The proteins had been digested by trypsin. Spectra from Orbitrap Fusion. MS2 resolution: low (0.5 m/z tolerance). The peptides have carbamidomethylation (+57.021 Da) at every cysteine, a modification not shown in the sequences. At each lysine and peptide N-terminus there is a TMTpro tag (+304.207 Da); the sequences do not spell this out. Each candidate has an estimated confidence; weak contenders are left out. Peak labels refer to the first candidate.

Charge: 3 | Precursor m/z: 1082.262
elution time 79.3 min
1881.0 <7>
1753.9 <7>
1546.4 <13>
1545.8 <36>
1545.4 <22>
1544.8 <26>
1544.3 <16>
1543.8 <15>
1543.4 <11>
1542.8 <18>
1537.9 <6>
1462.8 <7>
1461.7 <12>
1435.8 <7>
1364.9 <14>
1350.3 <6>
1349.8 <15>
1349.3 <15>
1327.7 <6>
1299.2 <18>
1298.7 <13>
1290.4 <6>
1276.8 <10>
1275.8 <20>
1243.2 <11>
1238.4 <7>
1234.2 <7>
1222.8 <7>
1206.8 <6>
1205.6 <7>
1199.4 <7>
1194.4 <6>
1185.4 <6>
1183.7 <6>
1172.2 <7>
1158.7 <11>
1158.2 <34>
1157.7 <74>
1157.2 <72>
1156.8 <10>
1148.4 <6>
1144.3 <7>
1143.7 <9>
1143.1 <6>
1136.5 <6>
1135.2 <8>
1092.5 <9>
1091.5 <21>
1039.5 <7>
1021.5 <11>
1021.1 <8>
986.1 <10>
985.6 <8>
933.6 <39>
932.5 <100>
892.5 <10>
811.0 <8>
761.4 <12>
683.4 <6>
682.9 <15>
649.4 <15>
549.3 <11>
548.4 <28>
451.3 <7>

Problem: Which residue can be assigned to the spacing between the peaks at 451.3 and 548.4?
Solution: The step is 97.1; proline (P) has residue mass 97.1 and matches it.

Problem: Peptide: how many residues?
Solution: Its length is 21 residues.

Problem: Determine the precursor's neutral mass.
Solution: First m/z − 1.00728, then × 3: 3243.764 Da.

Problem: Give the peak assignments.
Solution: 932.5 (y6), 1157.2 (b15++), 933.6 (y6 M+1), 548.4 (y2), 1091.5 (b8), 1275.8 (b10), 649.4 (y3), 682.9 (y7++), 1349.3 (b19++), 1364.9 (y7), 1298.7 (b18++), 761.4 (b5), 1461.7 (b11), 549.3 (y2 M+1), 1021.5 (y12++), 892.5 (y10++), 1276.8 (b10 M+1), 1092.5 (b8 M+1), 1135.2 (y14++), 985.6 (y11++), 811.0 (y9++), 1462.8 (b11 M+1), 1881.0 (b14), 1205.6 (b16++), 451.3 (y1), 1327.7 (y18++)

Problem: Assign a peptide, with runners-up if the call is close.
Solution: ASQGITNDLAWYQQKPGETPK (confidence 0.99)